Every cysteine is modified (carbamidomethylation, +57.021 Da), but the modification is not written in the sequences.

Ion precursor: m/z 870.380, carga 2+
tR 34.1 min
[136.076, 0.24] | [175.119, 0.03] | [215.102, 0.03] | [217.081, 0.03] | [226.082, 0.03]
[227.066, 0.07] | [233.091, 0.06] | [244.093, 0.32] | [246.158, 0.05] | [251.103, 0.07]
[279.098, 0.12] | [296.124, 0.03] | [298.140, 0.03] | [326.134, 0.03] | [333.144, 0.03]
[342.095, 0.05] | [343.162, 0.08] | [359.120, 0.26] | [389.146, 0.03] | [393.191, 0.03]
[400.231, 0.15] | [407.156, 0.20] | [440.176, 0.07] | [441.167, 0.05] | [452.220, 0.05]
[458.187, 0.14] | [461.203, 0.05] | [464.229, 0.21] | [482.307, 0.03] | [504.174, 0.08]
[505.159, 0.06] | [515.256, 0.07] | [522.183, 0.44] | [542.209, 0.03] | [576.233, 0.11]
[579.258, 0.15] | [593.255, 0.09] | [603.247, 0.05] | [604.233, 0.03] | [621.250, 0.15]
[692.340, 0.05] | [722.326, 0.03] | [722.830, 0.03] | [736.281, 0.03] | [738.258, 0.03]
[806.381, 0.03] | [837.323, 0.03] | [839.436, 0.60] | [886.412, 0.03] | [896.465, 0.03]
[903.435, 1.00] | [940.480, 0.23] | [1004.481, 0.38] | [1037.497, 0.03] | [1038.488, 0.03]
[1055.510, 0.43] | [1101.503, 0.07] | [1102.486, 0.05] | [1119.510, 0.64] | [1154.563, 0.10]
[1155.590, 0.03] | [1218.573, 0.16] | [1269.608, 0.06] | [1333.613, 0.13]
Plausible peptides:
1. YDQDVDTPNLDAM[Oxidation]AR	99%
Modifications: oxidation on M13
Elemental formula: C71H110N20O29S
Organism: Homo sapiens
Residues the ladder does not order: Y1-D2
Fragment ions:
[136.076, 0.24] "immonium Y" | [175.119, 0.03] "y1" | [215.102, 0.03] "int(DV)" | [217.081, 0.03] "int(DT)" | [226.082, 0.03] "?"
[227.066, 0.07] "?" | [233.091, 0.06] "?" | [244.093, 0.32] "int(DQ)" | [246.158, 0.05] "y2" | [251.103, 0.07] "a2"
[279.098, 0.12] "b2" | [296.124, 0.03] "?" | [298.140, 0.03] "?" | [326.134, 0.03] "?" | [333.144, 0.03] "?"
[342.095, 0.05] "?" | [343.162, 0.08] "int(QDV)" | [359.120, 0.26] "int(DQD)" | [389.146, 0.03] "b3-18" | [393.191, 0.03] "y3"
[400.231, 0.15] "y4-64" | [407.156, 0.20] "b3" | [440.176, 0.07] "?" | [441.167, 0.05] "?" | [452.220, 0.05] "y8^2+"
[458.187, 0.14] "int(DQDV)" | [461.203, 0.05] "?" | [464.229, 0.21] "y4" | [482.307, 0.03] "?" | [504.174, 0.08] "b4-18"
[505.159, 0.06] "b4-17" | [515.256, 0.07] "y5-64" | [522.183, 0.44] "b4" | [542.209, 0.03] "?" | [576.233, 0.11] "?"
[579.258, 0.15] "y5" | [593.255, 0.09] "a5" | [603.247, 0.05] "b5-18" | [604.233, 0.03] "?" | [621.250, 0.15] "b5"
[692.340, 0.05] "y6" | [722.326, 0.03] "y13-18^2+" | [722.830, 0.03] "y13-17^2+" | [736.281, 0.03] "b6" | [738.258, 0.03] "?"
[806.381, 0.03] "y7" | [837.323, 0.03] "b7" | [839.436, 0.60] "y8-64" | [886.412, 0.03] "y8-17" | [896.465, 0.03] "?"
[903.435, 1.00] "y8" | [940.480, 0.23] "y9-64" | [1004.481, 0.38] "y9" | [1037.497, 0.03] "?" | [1038.488, 0.03] "?"
[1055.510, 0.43] "y10-64" | [1101.503, 0.07] "y10-18" | [1102.486, 0.05] "y10-17" | [1119.510, 0.64] "y10" | [1154.563, 0.10] "?"
[1155.590, 0.03] "?" | [1218.573, 0.16] "y11" | [1269.608, 0.06] "y12-64" | [1333.613, 0.13] "y12"

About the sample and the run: Species of origin: Homo sapiens. The spectra were recorded with HCD fragmentation.